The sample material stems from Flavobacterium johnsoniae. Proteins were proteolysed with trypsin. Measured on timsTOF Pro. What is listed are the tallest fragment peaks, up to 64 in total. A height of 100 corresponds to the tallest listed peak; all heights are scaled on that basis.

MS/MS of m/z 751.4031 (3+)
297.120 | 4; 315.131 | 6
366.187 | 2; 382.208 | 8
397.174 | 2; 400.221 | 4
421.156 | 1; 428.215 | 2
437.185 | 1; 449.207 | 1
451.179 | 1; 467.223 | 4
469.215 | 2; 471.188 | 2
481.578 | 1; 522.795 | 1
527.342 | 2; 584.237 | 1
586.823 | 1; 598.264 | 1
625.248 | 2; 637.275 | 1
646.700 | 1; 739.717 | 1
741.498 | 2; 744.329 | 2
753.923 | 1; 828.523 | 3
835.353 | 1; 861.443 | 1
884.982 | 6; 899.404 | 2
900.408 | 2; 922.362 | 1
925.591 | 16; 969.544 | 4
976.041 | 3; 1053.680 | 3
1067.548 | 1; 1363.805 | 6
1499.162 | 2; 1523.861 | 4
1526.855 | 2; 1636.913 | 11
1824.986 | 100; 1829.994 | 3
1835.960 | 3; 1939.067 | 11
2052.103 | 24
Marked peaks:
y7 741.50
y8 +S 828.52
y9 +P 925.59
y10 +K 1053.68
y10^2 527.34
y12 +YF 1363.81
y13 +C[+57.0215] 1523.86
y14 +L 1636.91
y16 +GM 1824.99
y17^2 +I 969.54
y18 +N 2052.10
b3 +EAN 315.13
b4 +I 428.22
y13-NH3^2 753.92
b3-H2O 297.12
b5-H2O 467.22
b6-H2O 598.26
a4 400.22
int LC[+57.0215]Y 437.19
Call: EANIGMLC[+57.0215]YFKPSAGLVILR [99%]
Mods: carbamidomethylation on C8 | Molecular formula: C102H166N26O27S2 | Calculated mass: 2251.1857 Da | Error: +0.8 ppm | Matched intensity: 74% | Bonds covered: 10 of 19 | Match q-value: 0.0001